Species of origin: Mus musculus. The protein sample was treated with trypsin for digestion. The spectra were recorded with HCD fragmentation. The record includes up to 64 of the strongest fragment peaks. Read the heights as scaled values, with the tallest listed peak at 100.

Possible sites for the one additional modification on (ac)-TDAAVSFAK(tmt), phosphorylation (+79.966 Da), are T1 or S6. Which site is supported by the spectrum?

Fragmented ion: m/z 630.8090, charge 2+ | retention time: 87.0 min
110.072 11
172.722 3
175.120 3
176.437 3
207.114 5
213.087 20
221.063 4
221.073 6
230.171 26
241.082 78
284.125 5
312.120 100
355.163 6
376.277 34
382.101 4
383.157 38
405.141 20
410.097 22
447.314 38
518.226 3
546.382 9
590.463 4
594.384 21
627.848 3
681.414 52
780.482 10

site: T1 | peptide: (ac)-T(ph)DAAVSFAK(tmt). Putting the modification on T1 matches b3 at 410.097, y4 at 681.414 and y5 at 780.482; putting it on S6 does not.

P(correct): 0.99
Interpreted peaks: 376.277 y1 | 447.314 y2 | 594.384 y3 | 681.414 y4 | 780.482 y5 | 410.097 b3 | 241.082 b2-H3PO4 | 312.120 b3-H3PO4 | 383.157 b4-H3PO4 | 382.101 a3 | 230.171 intact tag